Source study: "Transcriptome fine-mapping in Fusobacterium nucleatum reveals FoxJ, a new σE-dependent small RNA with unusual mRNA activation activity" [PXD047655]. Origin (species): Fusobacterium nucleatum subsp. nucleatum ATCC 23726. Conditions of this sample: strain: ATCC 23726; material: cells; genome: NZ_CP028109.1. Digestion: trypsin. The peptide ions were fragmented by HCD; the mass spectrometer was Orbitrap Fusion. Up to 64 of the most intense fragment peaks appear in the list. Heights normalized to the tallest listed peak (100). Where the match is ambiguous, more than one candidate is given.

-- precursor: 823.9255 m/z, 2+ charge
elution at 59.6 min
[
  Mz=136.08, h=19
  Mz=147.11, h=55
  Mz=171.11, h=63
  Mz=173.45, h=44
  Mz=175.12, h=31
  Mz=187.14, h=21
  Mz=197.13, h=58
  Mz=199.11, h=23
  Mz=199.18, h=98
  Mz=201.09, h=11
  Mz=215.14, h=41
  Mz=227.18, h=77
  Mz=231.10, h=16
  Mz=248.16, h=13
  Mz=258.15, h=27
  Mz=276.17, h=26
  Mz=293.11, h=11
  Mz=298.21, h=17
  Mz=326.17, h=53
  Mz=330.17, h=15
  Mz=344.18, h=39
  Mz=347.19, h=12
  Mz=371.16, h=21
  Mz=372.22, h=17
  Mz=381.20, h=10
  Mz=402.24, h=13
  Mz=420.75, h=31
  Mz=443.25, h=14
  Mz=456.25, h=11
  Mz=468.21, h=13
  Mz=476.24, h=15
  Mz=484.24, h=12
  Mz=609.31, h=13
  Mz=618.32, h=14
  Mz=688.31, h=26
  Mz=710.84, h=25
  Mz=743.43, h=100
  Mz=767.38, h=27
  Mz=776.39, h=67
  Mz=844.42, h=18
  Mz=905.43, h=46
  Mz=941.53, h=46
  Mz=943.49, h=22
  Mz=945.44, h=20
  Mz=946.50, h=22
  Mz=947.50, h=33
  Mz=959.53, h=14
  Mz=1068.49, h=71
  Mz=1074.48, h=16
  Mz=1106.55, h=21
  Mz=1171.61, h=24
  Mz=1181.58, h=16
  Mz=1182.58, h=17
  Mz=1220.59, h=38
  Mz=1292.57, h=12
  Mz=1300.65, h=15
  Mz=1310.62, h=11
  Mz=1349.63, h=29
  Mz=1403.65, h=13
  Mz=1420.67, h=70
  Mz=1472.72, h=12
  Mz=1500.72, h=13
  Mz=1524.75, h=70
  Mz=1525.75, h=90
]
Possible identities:
  ILAENYVRPDEAEK | 99%
PTMs: none; Calculated mass: 1645.8312 Da; Protein: Uncharacterized protein (HMPREF0397_1326, D5RDP1); Position in protein: 61-74; Species: Fusobacterium nucleatum
Fragment annotation:
[
  Mz=136.08, h=19, id=Y immonium
  Mz=147.11, h=55, id=y1
  Mz=171.11, h=63, id=n/a
  Mz=173.45, h=44, id=n/a
  Mz=175.12, h=31, id=n/a
  Mz=187.14, h=21, id=n/a
  Mz=197.13, h=58, id=n/a
  Mz=199.11, h=23, id=n/a
  Mz=199.18, h=98, id=a2
  Mz=201.09, h=11, id=n/a
  Mz=215.14, h=41, id=n/a
  Mz=227.18, h=77, id=b2
  Mz=231.10, h=16, id=n/a
  Mz=248.16, h=13, id=n/a
  Mz=258.15, h=27, id=y2-H2O
  Mz=276.17, h=26, id=n/a
  Mz=293.11, h=11, id=n/a
  Mz=298.21, h=17, id=b3
  Mz=326.17, h=53, id=n/a
  Mz=330.17, h=15, id=y3-NH3
  Mz=344.18, h=39, id=n/a
  Mz=347.19, h=12, id=y3
  Mz=371.16, h=21, id=n/a
  Mz=372.22, h=17, id=n/a
  Mz=381.20, h=10, id=n/a
  Mz=402.24, h=13, id=n/a
  Mz=420.75, h=31, id=n/a
  Mz=443.25, h=14, id=n/a
  Mz=456.25, h=11, id=n/a
  Mz=468.21, h=13, id=n/a
  Mz=476.24, h=15, id=y4
  Mz=484.24, h=12, id=n/a
  Mz=609.31, h=13, id=n/a
  Mz=618.32, h=14, id=n/a
  Mz=688.31, h=26, id=y6
  Mz=710.84, h=25, id=y12(2+)
  Mz=743.43, h=100, id=n/a
  Mz=767.38, h=27, id=y13(2+)
  Mz=776.39, h=67, id=n/a
  Mz=844.42, h=18, id=y7
  Mz=905.43, h=46, id=n/a
  Mz=941.53, h=46, id=b8-H2O
  Mz=943.49, h=22, id=y8
  Mz=945.44, h=20, id=n/a
  Mz=946.50, h=22, id=n/a
  Mz=947.50, h=33, id=n/a
  Mz=959.53, h=14, id=b8
  Mz=1068.49, h=71, id=n/a
  Mz=1074.48, h=16, id=n/a
  Mz=1106.55, h=21, id=y9
  Mz=1171.61, h=24, id=b10
  Mz=1181.58, h=16, id=n/a
  Mz=1182.58, h=17, id=n/a
  Mz=1220.59, h=38, id=y10
  Mz=1292.57, h=12, id=n/a
  Mz=1300.65, h=15, id=b11
  Mz=1310.62, h=11, id=n/a
  Mz=1349.63, h=29, id=y11
  Mz=1403.65, h=13, id=y12-NH3
  Mz=1420.67, h=70, id=y12
  Mz=1472.72, h=12, id=n/a
  Mz=1500.72, h=13, id=b13
  Mz=1524.75, h=70, id=n/a
  Mz=1525.75, h=90, id=n/a
]